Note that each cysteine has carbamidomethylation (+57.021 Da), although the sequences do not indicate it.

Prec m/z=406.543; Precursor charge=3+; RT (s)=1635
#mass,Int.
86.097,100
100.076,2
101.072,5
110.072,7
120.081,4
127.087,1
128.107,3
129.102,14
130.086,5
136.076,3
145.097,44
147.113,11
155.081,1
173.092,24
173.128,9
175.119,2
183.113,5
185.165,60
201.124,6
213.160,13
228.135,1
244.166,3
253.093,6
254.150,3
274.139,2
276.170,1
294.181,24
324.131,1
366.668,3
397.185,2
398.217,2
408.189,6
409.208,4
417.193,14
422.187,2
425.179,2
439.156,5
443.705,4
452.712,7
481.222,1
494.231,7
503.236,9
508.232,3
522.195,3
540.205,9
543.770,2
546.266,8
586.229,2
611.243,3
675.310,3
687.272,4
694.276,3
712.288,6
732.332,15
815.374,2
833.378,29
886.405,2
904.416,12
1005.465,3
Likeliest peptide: IVTATGEHDFK
Assignment confidence: 99%
Other possibilities: none close
Modified residues: none
Calculated mass: 1216.6088 Da
Bond coverage: 9 of 10
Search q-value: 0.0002
Protein match: DUF192 domain-containing protein (F7D13_00815, A0ABX6EMD3)
Position in protein: 24-34
Precursor neutral mass: 1216.607 Da
Identified fragments:
86.10 immonium L/I
110.07 immonium H
120.08 immonium F
129.10 y1-H2O
130.09 y1-NH3
145.10 internal-TA-CO
147.11 y1
155.08 internal-TA-H2O
173.09 internal-TA
173.13 internal-VT-CO
183.11 internal-VT-H2O
185.17 a2
201.12 internal-VT
213.16 b2
253.09 internal-HD
274.14 internal-TAT
276.17 y2-H2O
294.18 y2
324.13 internal-GEH
366.67 y6^2
408.19 y7-H2O^2
409.21 y3
417.19 y7^2
425.18 internal-TGEH
439.16 internal-GEHD
443.71 y8-H2O^2
452.71 y8^2
494.23 y9-H2O^2
503.24 y9^2
543.77 y10-H2O^2
546.27 y4
675.31 y5
732.33 y6
815.37 y7-H2O
833.38 y7
886.41 y8-H2O
904.42 y8
1005.47 y9

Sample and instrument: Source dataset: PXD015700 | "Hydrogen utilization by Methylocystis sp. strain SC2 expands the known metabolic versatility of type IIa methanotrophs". organism=Methylocystis hydrogenophila. Sample conditions: strain: SC2; material: cells. The peptides result from digestion with trypsin. Instrument used: Q Exactive.